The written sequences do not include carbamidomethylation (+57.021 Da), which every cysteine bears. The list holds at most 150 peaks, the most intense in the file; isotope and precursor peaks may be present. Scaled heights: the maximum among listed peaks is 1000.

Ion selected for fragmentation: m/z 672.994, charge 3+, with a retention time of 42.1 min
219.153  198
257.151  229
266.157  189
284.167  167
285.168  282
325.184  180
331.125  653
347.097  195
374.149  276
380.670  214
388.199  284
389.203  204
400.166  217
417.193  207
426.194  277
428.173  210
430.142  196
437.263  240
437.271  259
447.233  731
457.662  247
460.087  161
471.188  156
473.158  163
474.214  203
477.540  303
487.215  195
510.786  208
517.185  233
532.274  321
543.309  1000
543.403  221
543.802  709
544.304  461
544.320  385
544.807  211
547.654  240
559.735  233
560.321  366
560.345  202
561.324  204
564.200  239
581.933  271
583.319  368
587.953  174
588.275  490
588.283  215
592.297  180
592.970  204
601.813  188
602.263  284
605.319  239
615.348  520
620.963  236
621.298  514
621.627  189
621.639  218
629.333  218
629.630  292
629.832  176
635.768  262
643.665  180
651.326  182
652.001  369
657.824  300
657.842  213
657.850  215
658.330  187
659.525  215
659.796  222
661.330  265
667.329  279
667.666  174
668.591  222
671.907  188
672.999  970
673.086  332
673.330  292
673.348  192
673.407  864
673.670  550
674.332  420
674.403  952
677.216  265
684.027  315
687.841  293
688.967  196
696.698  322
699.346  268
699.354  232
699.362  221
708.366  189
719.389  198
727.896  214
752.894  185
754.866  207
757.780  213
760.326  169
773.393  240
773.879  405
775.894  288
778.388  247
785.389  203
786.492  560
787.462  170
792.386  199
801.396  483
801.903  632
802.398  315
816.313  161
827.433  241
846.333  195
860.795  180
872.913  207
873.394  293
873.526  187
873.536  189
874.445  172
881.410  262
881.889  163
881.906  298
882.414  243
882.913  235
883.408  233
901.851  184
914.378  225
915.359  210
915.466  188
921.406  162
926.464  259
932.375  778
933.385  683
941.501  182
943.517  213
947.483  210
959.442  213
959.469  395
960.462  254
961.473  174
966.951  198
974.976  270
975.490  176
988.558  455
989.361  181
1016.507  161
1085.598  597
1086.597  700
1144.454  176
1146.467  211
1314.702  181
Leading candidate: VGVCGETGGDPDSILLYHK (confident)
PTMs: only the fixed ones | Molecular formula: C87H137N23O30S | Matched intensity: 37% | Protein match: pyruvate, phosphate dikinase (NEF87_001511, A0ABY6HRP1) | Residues: 844-862 | Taxon: Candidatus Lokiarchaeum
Peak annotations:
- y2, 284.167
- y3, 447.233
- y4, 560.321
- y6, 786.492
- y7, 873.526
- y7++, 437.263
- y8, 988.558
- y9, 1085.598
- y9++, 543.309
- y11++, 629.333
- y12++, 657.842
- y13++, 708.366
- y15++, 801.396
- y16++, 881.410
- y17+++, 620.963
- y18++, 959.442
- b6, 602.263
- b8, 760.326
- b10, 932.375
- b12, 1144.454
- y10-NH3++, 592.297
- y13-H2O++, 699.354
- y15-H2O++, 792.386
- y16-NH3++, 872.913
- b10-H2O, 914.378
- parent-NH3+++, 667.329
- parent+++, 672.999
- int TGGD, 331.125
- int GVCG, 374.149
- y4 M+1, 561.324
- y17+++ M+1, 621.298
- y17+++ M+2, 621.627
- y11++ M+1, 629.832
- parent-NH3+++ M+1, 667.666
- parent+++ M+1, 673.330
- parent+++ M+2, 673.670
- y15++ M+1, 801.903
- y15++ M+2, 802.398
- y16++ M+1, 881.906
- y16++ M+2, 882.414
- y16++ M+3, 882.913
- b10 M+1, 933.385
- y9 M+1, 1086.597

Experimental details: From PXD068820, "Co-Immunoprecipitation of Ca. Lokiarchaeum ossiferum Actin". Taxon: Candidatus Lokiarchaeum ossiferum. Experimental condition: material: formaldehyde-crosslinked cell lysate; treatment: anti-Lokiactin antibody pull-down; extract: immunoprecipitation, on-bead digest. Enzyme: trypsin. What were the spectra measured on? timsTOF HT.